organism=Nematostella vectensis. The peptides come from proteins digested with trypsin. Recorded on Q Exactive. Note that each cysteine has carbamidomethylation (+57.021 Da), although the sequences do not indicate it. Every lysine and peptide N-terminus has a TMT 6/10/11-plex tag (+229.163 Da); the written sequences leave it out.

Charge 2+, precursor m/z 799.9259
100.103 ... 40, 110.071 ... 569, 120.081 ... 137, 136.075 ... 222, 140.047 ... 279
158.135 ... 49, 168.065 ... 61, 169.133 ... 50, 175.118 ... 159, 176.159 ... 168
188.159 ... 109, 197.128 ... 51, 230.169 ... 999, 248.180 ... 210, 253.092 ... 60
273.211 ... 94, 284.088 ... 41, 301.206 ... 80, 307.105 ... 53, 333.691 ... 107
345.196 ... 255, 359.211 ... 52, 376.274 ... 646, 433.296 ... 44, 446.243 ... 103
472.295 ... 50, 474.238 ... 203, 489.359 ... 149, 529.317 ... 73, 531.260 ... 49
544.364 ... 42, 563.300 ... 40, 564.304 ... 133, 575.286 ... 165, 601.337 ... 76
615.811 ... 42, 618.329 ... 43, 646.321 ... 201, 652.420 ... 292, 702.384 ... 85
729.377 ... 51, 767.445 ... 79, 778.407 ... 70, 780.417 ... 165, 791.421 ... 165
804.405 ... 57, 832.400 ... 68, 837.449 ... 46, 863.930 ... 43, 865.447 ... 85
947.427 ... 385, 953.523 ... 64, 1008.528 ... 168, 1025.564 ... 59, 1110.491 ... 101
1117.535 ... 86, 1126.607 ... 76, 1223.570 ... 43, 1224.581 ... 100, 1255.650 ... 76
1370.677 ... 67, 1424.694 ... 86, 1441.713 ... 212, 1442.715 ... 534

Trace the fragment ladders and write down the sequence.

Given a precursor m/z of 799.9259 and a charge of 2+, the neutral mass equals 1597.837 Da.

y fragments, read from the C-terminus, starting with one water and one proton (19.018):
y1 376.274: +357.256 = K(+229.16)
y2 489.359: +113.085 = L/I
y3 652.420: +163.061 = Y
y4 767.445: +115.025 = D
y5 953.523: +186.078 = W
Step from the last y ion to MH+: 645.32 = an unassigned stretch

The b-ion series, read from the N-terminus, with a start of 1.007 (one proton):
b1 345.196: +344.189 = D with the terminal +229.16
b2 474.238: +129.042 = E
b3 575.286: +101.048 = T
b4 646.321: +71.035 = A
b5 832.400: +186.079 = W
b6 947.427: +115.027 = D
b7 1110.491: +163.064 = Y
b8 1223.570: +113.079 = L/I
Mass difference, last b ion to MH+ minus H2O: 357.26 = K(+229.16)

The peptide matched here is DETAWDYIK; its mass is calculated as 1597.839 Da. Note that the steps do not separate L from I.

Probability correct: 0.99
Interpreted peaks:
y1 376.274
y2 489.359
y3 652.420
y4 767.445
y5 953.523
b1 345.196
b2 474.238
b3 575.286
b4 646.321
b5 832.400
b6 947.427
b7 1110.491
b8 1223.570
a2 446.243
a4 618.329
a5 804.405
imm(Y) 136.075
intact tag 230.169